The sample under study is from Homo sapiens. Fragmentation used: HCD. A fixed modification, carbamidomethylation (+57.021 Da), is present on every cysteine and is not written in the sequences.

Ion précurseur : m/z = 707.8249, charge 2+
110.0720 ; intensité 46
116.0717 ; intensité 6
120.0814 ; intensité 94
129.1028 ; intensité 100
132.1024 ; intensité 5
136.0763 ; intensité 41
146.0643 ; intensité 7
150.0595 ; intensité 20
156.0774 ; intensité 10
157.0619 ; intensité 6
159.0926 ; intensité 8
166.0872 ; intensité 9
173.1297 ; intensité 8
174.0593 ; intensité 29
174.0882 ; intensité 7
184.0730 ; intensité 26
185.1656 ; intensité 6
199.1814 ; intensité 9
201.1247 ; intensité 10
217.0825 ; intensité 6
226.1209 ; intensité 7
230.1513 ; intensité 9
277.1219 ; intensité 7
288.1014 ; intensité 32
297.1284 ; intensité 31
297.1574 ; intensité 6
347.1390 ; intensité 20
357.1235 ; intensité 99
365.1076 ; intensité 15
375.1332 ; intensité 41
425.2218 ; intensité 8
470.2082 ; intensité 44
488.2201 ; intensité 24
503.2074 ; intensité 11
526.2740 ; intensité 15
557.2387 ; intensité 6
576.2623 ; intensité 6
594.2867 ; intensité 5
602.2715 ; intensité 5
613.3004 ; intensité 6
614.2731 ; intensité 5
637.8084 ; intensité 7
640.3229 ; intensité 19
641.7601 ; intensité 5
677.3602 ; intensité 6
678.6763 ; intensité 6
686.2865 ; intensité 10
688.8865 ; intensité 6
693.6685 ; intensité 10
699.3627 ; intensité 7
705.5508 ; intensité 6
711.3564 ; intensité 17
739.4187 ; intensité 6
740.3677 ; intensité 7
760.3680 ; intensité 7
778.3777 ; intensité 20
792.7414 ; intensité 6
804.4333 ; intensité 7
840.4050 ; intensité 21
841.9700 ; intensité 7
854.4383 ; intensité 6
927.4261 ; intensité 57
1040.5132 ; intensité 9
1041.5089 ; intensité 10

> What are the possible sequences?
[+42.0106]-MNSLSEANTKFM (0.99)

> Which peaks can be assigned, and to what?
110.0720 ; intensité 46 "?"
116.0717 ; intensité 6 "?"
120.0814 ; intensité 94 "immonium F"
129.1028 ; intensité 100 "?"
132.1024 ; intensité 5 "?"
136.0763 ; intensité 41 "?"
146.0643 ; intensité 7 "a1"
150.0595 ; intensité 20 "y1"
156.0774 ; intensité 10 "?"
157.0619 ; intensité 6 "?"
159.0926 ; intensité 8 "?"
166.0872 ; intensité 9 "?"
173.1297 ; intensité 8 "int(SL-28)"
174.0593 ; intensité 29 "b1"
174.0882 ; intensité 7 "?"
184.0730 ; intensité 26 "?"
185.1656 ; intensité 6 "?"
199.1814 ; intensité 9 "?"
201.1247 ; intensité 10 "int(SL)"
217.0825 ; intensité 6 "int(SE)"
226.1209 ; intensité 7 "?"
230.1513 ; intensité 9 "int(TK)"
277.1219 ; intensité 7 "?"
288.1014 ; intensité 32 "b2"
297.1284 ; intensité 31 "y2"
297.1574 ; intensité 6 "?"
347.1390 ; intensité 20 "a3"
357.1235 ; intensité 99 "b3-18"
365.1076 ; intensité 15 "?"
375.1332 ; intensité 41 "b3"
425.2218 ; intensité 8 "y3"
470.2082 ; intensité 44 "b4-18"
488.2201 ; intensité 24 "b4"
503.2074 ; intensité 11 "?"
526.2740 ; intensité 15 "y4"
557.2387 ; intensité 6 "b5-18"
576.2623 ; intensité 6 "?"
594.2867 ; intensité 5 "?"
602.2715 ; intensité 5 "?"
613.3004 ; intensité 6 "?"
614.2731 ; intensité 5 "?"
637.8084 ; intensité 7 "?"
640.3229 ; intensité 19 "y5"
641.7601 ; intensité 5 "?"
677.3602 ; intensité 6 "?"
678.6763 ; intensité 6 "?"
686.2865 ; intensité 10 "b6-18"
688.8865 ; intensité 6 "?"
693.6685 ; intensité 10 "?"
699.3627 ; intensité 7 "?"
705.5508 ; intensité 6 "?"
711.3564 ; intensité 17 "y6"
739.4187 ; intensité 6 "?"
740.3677 ; intensité 7 "?"
760.3680 ; intensité 7 "?"
778.3777 ; intensité 20 "?"
792.7414 ; intensité 6 "?"
804.4333 ; intensité 7 "?"
840.4050 ; intensité 21 "y7"
841.9700 ; intensité 7 "?"
854.4383 ; intensité 6 "?"
927.4261 ; intensité 57 "y8"
1040.5132 ; intensité 9 "y9"
1041.5089 ; intensité 10 "y9 M+1"

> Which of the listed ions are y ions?
y1, y2, y3, y4, y5, y6, y7, y8 and y9.